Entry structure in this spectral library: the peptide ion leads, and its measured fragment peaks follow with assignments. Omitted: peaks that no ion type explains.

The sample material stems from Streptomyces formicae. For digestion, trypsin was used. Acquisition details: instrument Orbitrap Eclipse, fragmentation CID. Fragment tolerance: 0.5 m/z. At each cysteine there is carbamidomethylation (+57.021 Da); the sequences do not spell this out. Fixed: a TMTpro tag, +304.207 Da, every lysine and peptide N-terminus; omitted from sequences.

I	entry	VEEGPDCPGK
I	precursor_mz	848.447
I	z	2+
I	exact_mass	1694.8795
# mz,RA,label
376.2,0.17,a1
404.3,0.40,b1
533.2,0.24,b2
605.4,0.60,y3
662.5,0.70,b3
719.3,0.19,b4
765.4,0.97,y4
839.4,0.23,p-H2O++
931.5,1.00,b6
977.5,0.24,y6
1034.5,0.40,y7
1035.5,0.14,y7 isotope
1091.5,0.36,b7
1092.4,0.11,b7 isotope
1145.5,0.12,y8-H2O
1163.4,0.16,y8
1245.5,0.17,b9
1292.6,0.74,y9
1293.5,0.13,y9 isotope
Conf.: 99%